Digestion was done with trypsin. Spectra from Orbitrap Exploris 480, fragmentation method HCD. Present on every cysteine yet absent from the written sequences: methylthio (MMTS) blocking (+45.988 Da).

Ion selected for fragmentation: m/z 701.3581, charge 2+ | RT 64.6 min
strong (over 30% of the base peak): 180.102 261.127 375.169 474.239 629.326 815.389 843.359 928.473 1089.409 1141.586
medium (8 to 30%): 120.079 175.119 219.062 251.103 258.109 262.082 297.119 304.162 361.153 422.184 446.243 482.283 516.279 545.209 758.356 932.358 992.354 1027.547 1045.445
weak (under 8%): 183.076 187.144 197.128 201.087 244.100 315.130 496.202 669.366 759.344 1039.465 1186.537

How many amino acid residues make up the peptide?
12 residues.

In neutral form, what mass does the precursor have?
M = (m/z − 1.00728) × 2 = 1400.702 Da.

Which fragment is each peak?
mz,ion
175.119,y1
304.162,y2
629.326,y5
815.389,y7
928.473,y8
1027.547,y9
1141.586,y10
261.127,b2
375.169,b3
474.239,b4
197.128,b2-CH4SO
446.243,a4
361.153,M[Oxidation]NV internal

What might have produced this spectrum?
IM[Oxidation]NVIGEPIDER [99%]

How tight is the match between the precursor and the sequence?
Calc. m/z 701.3558, error +3.3 ppm.

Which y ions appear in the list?
y1, y2, y5, y7, y8, y9 and y10.

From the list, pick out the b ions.
b2, b3 and b4.

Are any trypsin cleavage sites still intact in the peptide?
There are none.